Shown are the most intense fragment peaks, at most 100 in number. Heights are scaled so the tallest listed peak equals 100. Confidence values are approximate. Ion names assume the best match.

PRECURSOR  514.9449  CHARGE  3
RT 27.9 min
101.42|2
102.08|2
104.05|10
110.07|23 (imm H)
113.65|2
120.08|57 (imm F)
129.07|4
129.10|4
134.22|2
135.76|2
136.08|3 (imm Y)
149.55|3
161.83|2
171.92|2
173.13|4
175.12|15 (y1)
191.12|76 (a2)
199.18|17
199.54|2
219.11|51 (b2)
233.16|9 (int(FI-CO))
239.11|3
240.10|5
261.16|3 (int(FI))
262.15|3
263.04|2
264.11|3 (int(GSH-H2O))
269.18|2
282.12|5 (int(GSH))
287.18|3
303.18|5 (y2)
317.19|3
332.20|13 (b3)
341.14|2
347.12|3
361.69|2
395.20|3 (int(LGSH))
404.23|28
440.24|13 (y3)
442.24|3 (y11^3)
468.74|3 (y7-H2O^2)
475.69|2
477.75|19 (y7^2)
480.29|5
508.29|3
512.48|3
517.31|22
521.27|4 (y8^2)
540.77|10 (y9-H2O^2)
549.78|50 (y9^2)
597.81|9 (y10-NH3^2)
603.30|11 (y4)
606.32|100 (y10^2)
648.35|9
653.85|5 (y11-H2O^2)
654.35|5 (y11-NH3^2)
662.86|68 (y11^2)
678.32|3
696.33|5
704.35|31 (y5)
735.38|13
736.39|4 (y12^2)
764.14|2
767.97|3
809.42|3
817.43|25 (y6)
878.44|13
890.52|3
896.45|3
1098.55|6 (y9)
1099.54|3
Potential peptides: {"AFILGSHLTYHQR": 0.99}
PTMs: none
Calculated monoisotopic mass: 1541.8103 Da
Precursor mass error: +1.7 ppm
Share of listed intensity explained: 75%
Observed mass: 1541.813 Da
Stretches of unproven order: none

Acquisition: Biological source: Homo sapiens. Digest: trypsin. Fragmentation was done with HCD.